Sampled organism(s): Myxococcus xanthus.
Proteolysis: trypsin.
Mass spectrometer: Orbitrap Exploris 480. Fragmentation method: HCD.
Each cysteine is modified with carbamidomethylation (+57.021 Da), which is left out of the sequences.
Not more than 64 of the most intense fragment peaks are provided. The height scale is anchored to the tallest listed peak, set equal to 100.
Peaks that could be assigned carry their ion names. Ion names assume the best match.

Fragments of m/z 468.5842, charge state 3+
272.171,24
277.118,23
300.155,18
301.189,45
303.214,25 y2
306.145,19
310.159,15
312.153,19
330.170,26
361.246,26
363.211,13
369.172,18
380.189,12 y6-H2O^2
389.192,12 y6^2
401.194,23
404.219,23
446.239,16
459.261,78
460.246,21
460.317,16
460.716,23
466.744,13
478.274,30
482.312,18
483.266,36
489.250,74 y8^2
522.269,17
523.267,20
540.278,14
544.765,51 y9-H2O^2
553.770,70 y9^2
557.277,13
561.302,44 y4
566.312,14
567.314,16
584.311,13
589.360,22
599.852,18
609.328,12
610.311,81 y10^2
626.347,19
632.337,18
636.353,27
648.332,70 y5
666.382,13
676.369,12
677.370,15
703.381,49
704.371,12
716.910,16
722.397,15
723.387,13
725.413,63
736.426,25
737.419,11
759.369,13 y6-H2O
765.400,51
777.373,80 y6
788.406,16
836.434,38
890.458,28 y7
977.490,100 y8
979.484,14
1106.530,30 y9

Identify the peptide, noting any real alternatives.
  AIIESLESEEKR 99%

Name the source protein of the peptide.
ATP-dependent DNA helicase RecQ (topB, Q1DEW9), residues 279 to 290.

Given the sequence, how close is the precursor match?
By calculation the m/z is 468.5841, which means an error of +0.3 ppm.

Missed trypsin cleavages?
Yes; the enzyme missed 1, after K11.